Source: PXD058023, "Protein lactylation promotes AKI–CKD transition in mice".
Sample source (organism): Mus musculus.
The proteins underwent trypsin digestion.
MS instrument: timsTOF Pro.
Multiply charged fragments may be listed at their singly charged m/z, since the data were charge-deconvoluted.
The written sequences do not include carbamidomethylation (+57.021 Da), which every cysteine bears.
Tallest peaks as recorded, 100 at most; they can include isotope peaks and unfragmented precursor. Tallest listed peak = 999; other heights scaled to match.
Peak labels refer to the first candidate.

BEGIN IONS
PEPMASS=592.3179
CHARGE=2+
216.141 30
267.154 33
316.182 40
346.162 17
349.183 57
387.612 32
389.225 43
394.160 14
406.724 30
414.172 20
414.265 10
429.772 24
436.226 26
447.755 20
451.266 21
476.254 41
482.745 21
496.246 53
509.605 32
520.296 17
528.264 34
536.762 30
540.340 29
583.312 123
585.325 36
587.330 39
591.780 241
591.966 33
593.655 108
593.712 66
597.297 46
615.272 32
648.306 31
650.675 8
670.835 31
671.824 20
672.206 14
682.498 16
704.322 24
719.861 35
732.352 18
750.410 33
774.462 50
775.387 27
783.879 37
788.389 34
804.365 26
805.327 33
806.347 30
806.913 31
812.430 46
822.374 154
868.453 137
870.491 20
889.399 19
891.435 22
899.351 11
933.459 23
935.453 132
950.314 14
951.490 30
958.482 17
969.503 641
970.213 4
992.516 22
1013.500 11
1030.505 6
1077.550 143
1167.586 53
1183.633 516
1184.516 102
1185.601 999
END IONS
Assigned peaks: {"349.183": "y3 +SSR", "496.246": "y4 +F", "597.297": "y5 +T", "868.453": "y7 +GK[+86.0368]", "969.503": "y8 +T", "316.182": "b3 +TIT", "587.330": "b5 +GK[+86.0368]", "951.490": "y8-H2O", "476.254": "y8-H2O++", "583.312": "p-H2O++", "1183.633": "p"}
Peptide: TITGK[+86.0368]TFSSR
Conf.: high, 90%
Other contenders: none
Calculated monoisotopic mass: 1182.6245 Da | Precursor error: -2.7 ppm | Bonds covered: 5 of 9 | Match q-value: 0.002